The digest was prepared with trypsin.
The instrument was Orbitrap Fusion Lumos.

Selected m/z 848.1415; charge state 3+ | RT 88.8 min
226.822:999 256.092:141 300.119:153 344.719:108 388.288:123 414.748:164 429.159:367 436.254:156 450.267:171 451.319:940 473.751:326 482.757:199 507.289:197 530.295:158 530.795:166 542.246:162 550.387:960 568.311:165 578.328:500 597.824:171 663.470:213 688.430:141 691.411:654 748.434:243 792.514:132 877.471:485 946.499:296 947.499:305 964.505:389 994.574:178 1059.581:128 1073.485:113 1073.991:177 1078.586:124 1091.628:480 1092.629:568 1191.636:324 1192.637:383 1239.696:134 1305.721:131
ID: [+304.2071]-MAALGQ[+0.9840]SIGGIFPSDEIVK[+304.2071], probability 99%
Modifications: a TMTpro tag on the N-terminus, deamidation on Q6 and a TMTpro tag on K19
Elemental formula: C102[13C]14H190N22[15N]4O34S
Theoretical neutral mass: 2541.4010 Da
Backbone bonds with an ion: 14 of 18
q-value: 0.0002
Neutral mass: 2541.403 Da
Order taken from the database: I8-G10, I11-F12, S14-D15
Explained peaks:
226.822 999 ?
256.092 141 ?
300.119 153 int. PSD
344.719 108 ?
388.288 123 ?
414.748 164 ?
429.159 367 int. PSDE
436.254 156 b_1+
450.267 171 ?
451.319 940 y_1+
473.751 326 ?
482.757 199 ?
507.289 197 b_2+
530.295 158 ?
530.795 166 ?
542.246 162 int. PSDEI
550.387 960 y_2+
568.311 165 ?
578.328 500 b_3+
597.824 171 ?
663.470 213 y_3+
688.430 141 ?
691.411 654 b_4+
748.434 243 b_5+
792.514 132 y_4+
877.471 485 b_6+
946.499 296 b_7-H2O+
947.499 305 b_7-H2O+ M+1
964.505 389 b_7+
994.574 178 y_6+
1059.581 128 b_8-H2O+
1073.485 113 ?
1073.991 177 ?
1078.586 124 ?
1091.628 480 y_7+
1092.629 568 y_7+ M+1
1191.636 324 b_10+
1192.637 383 b_10+ M+1
1239.696 134 ?
1305.721 131 ?